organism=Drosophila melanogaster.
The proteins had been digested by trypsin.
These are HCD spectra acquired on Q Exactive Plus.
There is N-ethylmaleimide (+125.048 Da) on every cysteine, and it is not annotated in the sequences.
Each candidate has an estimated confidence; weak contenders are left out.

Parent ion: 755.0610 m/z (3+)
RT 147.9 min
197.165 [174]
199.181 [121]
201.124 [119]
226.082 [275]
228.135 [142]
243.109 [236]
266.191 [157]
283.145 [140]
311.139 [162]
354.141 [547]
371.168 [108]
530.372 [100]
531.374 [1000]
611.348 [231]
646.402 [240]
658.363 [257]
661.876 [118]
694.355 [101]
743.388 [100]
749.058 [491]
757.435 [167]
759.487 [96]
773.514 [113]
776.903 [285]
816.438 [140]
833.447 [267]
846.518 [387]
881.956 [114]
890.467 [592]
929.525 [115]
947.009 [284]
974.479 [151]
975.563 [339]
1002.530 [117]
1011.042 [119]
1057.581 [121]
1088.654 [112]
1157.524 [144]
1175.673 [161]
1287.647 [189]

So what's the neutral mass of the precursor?
2262.161 Da, obtained as 3 × (m/z − 1.00728).

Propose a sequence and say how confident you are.
QNQLNLDDFSLESLDPLR[+10.0083]K[+8.0142]
Certainty: 0.99
Alternative assignments: none

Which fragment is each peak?
201.124 int(SL), 226.082 b2-NH3, 228.135 int(LN), 243.109 b2, 266.191 y4++, 354.141 b3-NH3, 371.168 b3, 531.374 y4, 646.402 y5, 661.876 y11++, 694.355 b6-NH3, 749.058 parent-H2O+++, 759.487 y6, 776.903 y13++, 833.447 y14++, 846.518 y7, 881.956 y15-NH3++, 890.467 y15++, 947.009 y16++, 975.563 y8, 1002.530 y17-NH3++, 1011.042 y17++, 1088.654 y9, 1157.524 b10-H2O, 1175.673 y10

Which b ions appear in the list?
b2 and b3.

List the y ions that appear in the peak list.
y4, y5, y6, y7, y8, y9, y10, y11, y13, y14, y15, y16 and y17.

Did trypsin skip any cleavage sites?
None were missed.

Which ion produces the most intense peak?
Assignment for m/z 531.374: y4, i.e. the last 4 residues (PLRK), charge 1+.